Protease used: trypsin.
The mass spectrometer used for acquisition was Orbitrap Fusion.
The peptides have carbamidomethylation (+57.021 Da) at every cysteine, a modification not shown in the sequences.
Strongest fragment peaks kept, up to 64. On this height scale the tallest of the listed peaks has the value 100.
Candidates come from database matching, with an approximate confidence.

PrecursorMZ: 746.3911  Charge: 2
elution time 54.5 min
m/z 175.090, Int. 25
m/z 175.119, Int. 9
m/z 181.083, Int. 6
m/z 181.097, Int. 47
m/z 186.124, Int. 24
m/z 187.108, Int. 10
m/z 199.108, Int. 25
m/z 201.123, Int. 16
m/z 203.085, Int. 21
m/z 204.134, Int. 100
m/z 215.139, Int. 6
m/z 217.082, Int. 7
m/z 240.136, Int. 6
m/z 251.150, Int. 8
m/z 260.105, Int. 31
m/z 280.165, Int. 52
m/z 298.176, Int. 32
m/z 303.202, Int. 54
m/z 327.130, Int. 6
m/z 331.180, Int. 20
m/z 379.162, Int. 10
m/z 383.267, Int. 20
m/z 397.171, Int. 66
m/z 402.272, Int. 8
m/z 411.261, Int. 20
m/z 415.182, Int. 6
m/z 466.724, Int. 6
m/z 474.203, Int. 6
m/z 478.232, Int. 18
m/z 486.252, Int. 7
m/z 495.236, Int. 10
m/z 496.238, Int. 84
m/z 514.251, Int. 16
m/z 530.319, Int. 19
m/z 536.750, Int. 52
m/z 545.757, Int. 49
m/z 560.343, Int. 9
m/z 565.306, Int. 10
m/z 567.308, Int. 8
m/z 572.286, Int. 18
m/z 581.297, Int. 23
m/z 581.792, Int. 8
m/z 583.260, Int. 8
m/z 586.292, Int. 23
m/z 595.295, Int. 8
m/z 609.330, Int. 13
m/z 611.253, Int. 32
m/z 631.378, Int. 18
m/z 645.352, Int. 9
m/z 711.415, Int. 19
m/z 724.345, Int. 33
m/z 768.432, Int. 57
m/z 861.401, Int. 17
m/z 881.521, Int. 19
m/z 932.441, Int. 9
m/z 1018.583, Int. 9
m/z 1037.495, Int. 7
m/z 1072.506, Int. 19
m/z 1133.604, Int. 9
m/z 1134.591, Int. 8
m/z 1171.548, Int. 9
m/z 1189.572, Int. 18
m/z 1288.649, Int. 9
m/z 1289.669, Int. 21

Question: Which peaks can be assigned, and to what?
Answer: 204.134 (y2 +GK) | 303.202 (y3 +V) | 402.272 (y4 +V) | 560.343 (y6 +GT) | 631.378 (y7 +A) | 768.432 (y8 +H) | 881.521 (y9 +I) | 1018.583 (y10 +H) | 1133.604 (y11 +D) | 567.308 (y11^2) | 645.352 (y13^2 +GV) | 203.085 (b2 +MA) | 260.105 (b3 +G) | 474.203 (b5 +VD) | 611.253 (b6 +H) | 724.345 (b7 +I) | 861.401 (b8 +H) | 932.441 (b9 +A) | 466.724 (b9^2) | 495.236 (b10^2 +G) | 545.757 (b11^2 +T) | 1189.572 (b12 +V) | 595.295 (b12^2) | 1288.649 (b13 +V) | 186.124 (y2-H2O) | 187.108 (y2-NH3) | 1072.506 (b11-H2O) | 536.750 (b11-H2O^2) | 586.292 (b12-H2O^2) | 175.090 (a2) | 201.123 (int TV) | 251.150 (int HI)

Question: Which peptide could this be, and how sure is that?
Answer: MAGVDHIHAGTVVGK - firm

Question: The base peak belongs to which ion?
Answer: The ion y2 accounts for m/z 204.134: the last 2 residues (GK), charge 1+.

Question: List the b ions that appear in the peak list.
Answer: b2, b3, b5, b6, b7, b8, b9, b10, b11, b12 and b13.

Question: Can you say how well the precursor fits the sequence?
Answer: +0.8 ppm, based on a calculated m/z of 746.3905.